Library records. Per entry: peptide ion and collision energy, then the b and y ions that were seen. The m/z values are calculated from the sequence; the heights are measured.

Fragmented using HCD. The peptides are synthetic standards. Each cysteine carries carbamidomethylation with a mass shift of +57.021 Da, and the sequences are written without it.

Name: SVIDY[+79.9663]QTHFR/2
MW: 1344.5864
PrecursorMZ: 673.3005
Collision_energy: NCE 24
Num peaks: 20
175.119 6 y1
187.108 22 b2
300.192 5 b3
322.187 10 y2
415.219 2 b4
459.246 6 y3
466.195 5 y6(2+)
523.708 18 y7(2+)
560.294 6 y4
580.250 100 y8(2+)
629.784 2 y9(2+)
658.248 2 b5
688.353 8 y5
786.307 1 b6
887.355 2 b7
931.382 12 y6
1024.414 7 b8
1046.409 30 y7
1159.493 22 y8
1171.482 4 b9

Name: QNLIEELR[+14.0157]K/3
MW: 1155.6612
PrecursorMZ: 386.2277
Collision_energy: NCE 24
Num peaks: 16
147.113 6 y1
215.660 11 y3(2+)
243.109 4 b2
280.182 18 y4(2+)
317.230 9 y2
344.703 100 y5(2+)
356.193 4 b3
401.245 99 y6(2+)
430.314 26 y3
457.787 58 y7(2+)
469.277 1 b4
505.785 6 b8(2+)
514.809 20 y8(2+)
559.356 41 y4
688.399 66 y5
801.483 13 y6

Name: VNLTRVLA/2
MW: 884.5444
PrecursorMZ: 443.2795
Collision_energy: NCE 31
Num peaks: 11
203.139 8 y2
214.119 43 b2
292.679 7 b5(2+)
327.203 2 b3
458.309 15 y4
559.356 63 y5
584.352 17 b5
672.440 100 y6
683.420 13 b6
786.483 76 y7
796.504 3 b7

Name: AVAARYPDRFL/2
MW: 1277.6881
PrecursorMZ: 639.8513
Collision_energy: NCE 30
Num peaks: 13
132.102 18 y1
171.113 43 b2
242.150 22 b3
279.170 15 y2
313.187 8 b4
435.271 100 y3
469.288 22 b5
500.770 75 b9(2+)
574.304 18 b10(2+)
632.352 27 b6
647.351 45 y5
810.414 35 y6
844.431 80 b8

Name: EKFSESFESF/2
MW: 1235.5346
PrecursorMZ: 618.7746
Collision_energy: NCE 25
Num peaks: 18
166.086 76 y1
253.118 100 y2
258.145 4 b2
382.161 8 y3
405.213 7 b3
492.245 5 b4
492.719 4 b8(2+)
529.229 4 y4
536.235 7 b9(2+)
616.261 5 y5
621.288 13 b5
708.320 8 b6
745.304 2 y6
832.336 1 y7
855.388 16 b7
979.404 5 y8
984.431 50 b8
1071.463 27 b9

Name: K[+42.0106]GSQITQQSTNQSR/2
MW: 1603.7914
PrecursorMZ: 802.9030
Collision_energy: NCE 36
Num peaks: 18
175.119 10 y1
228.134 47 b2
262.151 13 y2
315.166 33 b3
390.210 9 y3
443.225 26 b4
504.252 12 y4
556.309 7 b5
605.300 16 y5
657.357 2 b6
692.332 40 y6
820.391 37 y7
948.449 37 y8
1049.497 100 y9
1162.581 35 y10
1290.640 9 y11
1377.672 8 y12
1434.693 10 y13

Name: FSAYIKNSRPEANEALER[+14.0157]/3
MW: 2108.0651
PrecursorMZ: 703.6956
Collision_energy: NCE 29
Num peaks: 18
189.135 11 y1
235.108 15 b2
306.145 12 b3
469.208 11 b4
521.762 2 y9(2+)
534.285 8 b9(2+)
582.292 2 b5
599.812 6 y10(2+)
643.328 10 y11(2+)
647.333 2 b11(2+)
700.350 55 y12(2+)
764.397 100 y13(2+)
816.421 3 y7
820.939 74 y14(2+)
902.471 45 y15(2+)
937.990 51 y16(2+)
981.506 20 y17(2+)
1042.516 6 y9

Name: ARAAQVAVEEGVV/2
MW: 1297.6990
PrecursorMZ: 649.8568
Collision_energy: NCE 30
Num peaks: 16
118.086 13 y1
217.155 18 y2
334.696 19 b7(2+)
384.230 11 b8(2+)
448.751 10 b9(2+)
498.278 7 b5
513.272 8 b10(2+)
532.261 9 y5
541.783 10 b11(2+)
597.347 14 b6
668.384 28 b7
767.452 56 b8
896.495 27 b9
1025.537 16 b10
1082.559 100 b11
1181.627 11 b12

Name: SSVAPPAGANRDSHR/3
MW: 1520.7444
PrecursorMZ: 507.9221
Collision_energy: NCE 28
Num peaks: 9
175.071 4 b2
175.119 2 y1
274.140 12 b3
345.177 6 b4
399.210 3 y3
540.768 12 y10(2+)
589.295 100 y11(2+)
624.813 55 y12(2+)
674.347 17 y13(2+)

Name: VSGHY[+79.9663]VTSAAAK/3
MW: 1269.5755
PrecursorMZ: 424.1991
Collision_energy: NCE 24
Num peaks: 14
147.113 2 y1
187.108 2 b2
218.150 2 y2
289.187 1 y3
360.224 2 y4
447.256 4 y5
514.234 10 y9(2+)
542.745 18 y10(2+)
548.304 4 y6
586.261 100 y11(2+)
624.218 2 b5
647.372 2 y7
723.286 1 b6
890.402 3 y8

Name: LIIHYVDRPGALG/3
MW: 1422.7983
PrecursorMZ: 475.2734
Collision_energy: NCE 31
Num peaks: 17
189.123 11 y2
227.175 21 b2
340.259 1 b3
477.318 10 b4
542.780 64 y10(2+)
570.336 6 y6
582.830 19 b10(2+)
599.322 23 y11(2+)
618.348 100 b11(2+)
640.382 6 b5
655.864 17 y12(2+)
674.890 8 b12(2+)
685.363 14 y7
784.431 24 y8
854.477 2 b7
947.495 55 y9
1084.553 5 y10

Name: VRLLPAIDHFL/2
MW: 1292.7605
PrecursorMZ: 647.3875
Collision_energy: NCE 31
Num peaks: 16
256.177 2 b2
279.170 13 y2
369.261 1 b3
416.229 12 y3
439.777 3 b8(2+)
482.345 12 b4
508.306 100 b9(2+)
531.256 7 y4
581.840 41 b10(2+)
644.340 1 y5
650.435 7 b6
763.519 11 b7
812.430 6 y7
878.546 61 b8
1015.605 11 b9
1038.598 1 y9

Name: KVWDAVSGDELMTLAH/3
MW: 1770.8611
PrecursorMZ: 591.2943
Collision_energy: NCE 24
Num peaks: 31
156.077 20 y1
227.114 16 y2
228.171 4 b2
286.647 10 y5(2+)
340.198 15 y3
343.189 8 y6(2+)
350.195 3 b6(2+)
393.711 5 b7(2+)
407.710 1 y7(2+)
414.250 5 b3
441.246 61 y4
465.223 1 y8(2+)
479.735 5 b9(2+)
529.277 8 b4
537.250 12 y10(2+)
544.256 18 b10(2+)
572.286 100 y5
600.314 28 b5
600.798 9 b11(2+)
685.370 38 y6
699.382 49 b6
716.842 3 b13(2+)
786.414 12 b7
814.413 10 y7
843.436 6 b8
929.440 4 y8
958.463 16 b9
986.461 7 y9
1073.493 11 y10
1087.505 43 b10
1200.589 11 b11

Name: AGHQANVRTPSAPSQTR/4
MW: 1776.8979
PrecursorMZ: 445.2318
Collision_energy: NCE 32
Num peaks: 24
175.119 13 y1
266.125 35 b3
276.167 13 y2
294.659 82 y5(2+)
312.498 1 b9(3+)
330.177 3 y6(2+)
394.183 17 b4
404.225 38 y3
417.720 5 b8(2+)
465.220 8 b5
468.244 28 b9(2+)
491.257 100 y4
516.770 5 b10(2+)
550.794 3 y10(2+)
560.286 64 b11(2+)
579.263 5 b6
588.310 75 y5
595.805 35 b12(2+)
600.328 3 y11(2+)
659.347 3 y6
678.332 5 b7
834.433 3 b8
935.481 3 b9
1119.565 1 b11